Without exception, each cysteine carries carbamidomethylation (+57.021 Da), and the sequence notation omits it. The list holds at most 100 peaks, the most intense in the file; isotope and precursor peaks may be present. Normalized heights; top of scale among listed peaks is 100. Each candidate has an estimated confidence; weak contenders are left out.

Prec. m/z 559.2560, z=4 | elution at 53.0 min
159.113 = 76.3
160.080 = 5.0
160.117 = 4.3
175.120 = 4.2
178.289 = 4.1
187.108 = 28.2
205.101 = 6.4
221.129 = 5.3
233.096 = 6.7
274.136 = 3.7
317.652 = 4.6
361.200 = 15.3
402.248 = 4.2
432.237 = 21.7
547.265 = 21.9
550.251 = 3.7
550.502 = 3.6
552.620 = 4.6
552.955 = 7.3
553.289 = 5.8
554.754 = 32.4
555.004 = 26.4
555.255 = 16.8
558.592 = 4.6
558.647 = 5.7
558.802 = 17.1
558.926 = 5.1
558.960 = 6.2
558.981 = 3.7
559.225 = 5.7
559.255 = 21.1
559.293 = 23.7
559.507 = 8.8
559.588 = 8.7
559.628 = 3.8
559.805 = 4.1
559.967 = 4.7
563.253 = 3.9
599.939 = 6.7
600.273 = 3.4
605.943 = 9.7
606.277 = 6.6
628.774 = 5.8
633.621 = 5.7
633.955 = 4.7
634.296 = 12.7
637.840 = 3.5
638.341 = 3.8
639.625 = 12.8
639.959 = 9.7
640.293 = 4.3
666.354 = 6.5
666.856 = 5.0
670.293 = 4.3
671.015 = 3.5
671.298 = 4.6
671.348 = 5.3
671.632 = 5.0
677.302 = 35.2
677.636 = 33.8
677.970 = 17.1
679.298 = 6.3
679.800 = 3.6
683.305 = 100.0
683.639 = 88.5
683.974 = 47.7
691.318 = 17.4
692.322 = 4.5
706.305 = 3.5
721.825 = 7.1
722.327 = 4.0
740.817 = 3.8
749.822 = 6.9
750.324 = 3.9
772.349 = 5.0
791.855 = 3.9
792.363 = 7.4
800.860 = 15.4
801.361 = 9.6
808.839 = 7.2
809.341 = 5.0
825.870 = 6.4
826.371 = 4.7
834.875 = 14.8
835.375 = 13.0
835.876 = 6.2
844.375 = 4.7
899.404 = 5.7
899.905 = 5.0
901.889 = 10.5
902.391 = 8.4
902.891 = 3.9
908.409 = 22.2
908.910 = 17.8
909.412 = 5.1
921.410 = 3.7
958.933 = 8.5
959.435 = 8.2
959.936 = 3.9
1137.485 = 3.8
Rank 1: SVMTFGISHHTDETGSDAWR
How sure: 99%
Modifications: none; Calculated monoisotopic mass: 2232.9858 Da; Precursor error: +4.1 ppm; Explained intensity: 73%; Backbone bonds with an ion: 15 of 19; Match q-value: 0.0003; Source protein: Delta-aminolevulinic acid dehydratase (hemB, P0ACB2); Location: 75-94; Measured neutral mass: 2232.995 Da; Order not fixed by the main ion series: S1-V2, G6-I7, T11-D12
Peaks accounted for: 175.120 [y1], 361.200 [y2], 432.237 [y3], 547.265 [y4], 274.136 [y4 2+], 634.296 [y5], 317.652 [y5 2+], 691.318 [y6], 792.363 [y7], 921.410 [y8], 1137.485 [y10], 706.305 [y12 2+], 749.822 [y13 2+], 834.875 [y15 2+], 908.409 [y16 2+], 605.943 [y16 3+], 958.933 [y17 2+], 639.625 [y17 3+], 683.305 [y18 3+], 187.108 [b2], 721.825 [b13 2+], 772.349 [b14 2+], 800.860 [b15 2+], 844.375 [b16 2+], 563.253 [b16 3+], 901.889 [b17 2+], 628.774 [y11-H2O 2+], 740.817 [y13-H2O 2+], 825.870 [y15-H2O 2+], 899.404 [y16-H2O 2+], 791.855 [b15-H2O 2+], 159.113 [a2], 554.754 [parent-H2O 4+], 555.004 [parent-NH3 4+], 559.255 [parent 4+], 205.101 [MT-CO internal], 233.096 [MT internal], 160.117 [a2 M+1], 555.255 [parent-NH3 4+ M+1], 559.507 [parent 4+ M+1], 606.277 [y16 3+ M+1], 639.959 [y17 3+ M+1], 640.293 [y17 3+ M+2], 683.639 [y18 3+ M+1], 683.974 [y18 3+ M+2], 692.322 [y6 M+1], 722.327 [b13 2+ M+1], 750.324 [y13 2+ M+1], 801.361 [b15 2+ M+1], 826.371 [y15-H2O 2+ M+1], 835.375 [y15 2+ M+1], 835.876 [y15 2+ M+2], 899.905 [y16-H2O 2+ M+1], 902.391 [b17 2+ M+1], 902.891 [b17 2+ M+2], 908.910 [y16 2+ M+1], 909.412 [y16 2+ M+2], 959.435 [y17 2+ M+1], 959.936 [y17 2+ M+2]

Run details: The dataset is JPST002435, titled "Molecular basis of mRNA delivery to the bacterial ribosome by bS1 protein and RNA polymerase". The sample was taken from Escherichia coli. Conditions of this sample: fraction: peptide SEC fraction 10. Digestion protease: trypsin. Tandem mass spectra were obtained on Orbitrap Fusion Lumos by means of HCD fragmentation.